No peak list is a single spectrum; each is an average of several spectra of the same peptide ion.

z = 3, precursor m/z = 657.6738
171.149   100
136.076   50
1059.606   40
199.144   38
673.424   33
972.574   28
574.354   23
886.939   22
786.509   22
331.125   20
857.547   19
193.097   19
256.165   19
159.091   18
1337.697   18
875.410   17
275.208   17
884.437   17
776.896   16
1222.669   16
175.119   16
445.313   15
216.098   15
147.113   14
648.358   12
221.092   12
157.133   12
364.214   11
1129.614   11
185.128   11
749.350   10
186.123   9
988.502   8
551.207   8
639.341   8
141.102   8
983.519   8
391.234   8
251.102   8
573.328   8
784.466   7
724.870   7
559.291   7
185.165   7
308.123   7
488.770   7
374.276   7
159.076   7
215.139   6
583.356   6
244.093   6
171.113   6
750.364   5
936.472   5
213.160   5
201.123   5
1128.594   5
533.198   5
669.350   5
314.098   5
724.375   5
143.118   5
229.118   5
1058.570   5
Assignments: y1 = 147.113 | y2 = 275.208 | y3 = 374.276 | y4 = 445.313 | y5 = 574.354 | y6 = 673.424 | y7 = 786.509 | y8 = 857.547 | y9 = 972.574 | y10 = 1059.606 | y11 = 1222.669 | y12 = 1337.697 | y12++ = 669.350 | y14++ = 776.896 | y16++ = 886.939 | y17++ = 936.472 | b2 = 199.144 | b3 = 256.165 | b7 = 749.350 | y13-H2O++ = 724.375 | y13-NH3++ = 724.870 | a2 = 171.149 | int(AV-CO) = 143.118 | int(AI-CO) = 157.133 | int(AV) = 171.113 | int(AI) = 185.128 | int(IV-CO) = 185.165 | int(GY-CO) = 193.097 | int(VE-CO) = 201.123 | int(IV) = 213.160 | int(SQ) = 216.098 | int(GY) = 221.092 | int(VE) = 229.118 | int(QD) = 244.093 | int(YS) = 251.102 | int(GYS) = 308.123 | int(SQD) = 331.125 | immonium Y = 136.076 | b7 isotope = 750.364
Shortlist:
1. VVGYSQDYSN(deam)AIVEAVKK 0.99
Intensity explained: 75%
Backbone bonds with an ion: 16 of 17
Order not fixed by the main ion series: S5-Q6

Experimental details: The sample was taken from Escherichia coli. Which fragmentation method? HCD.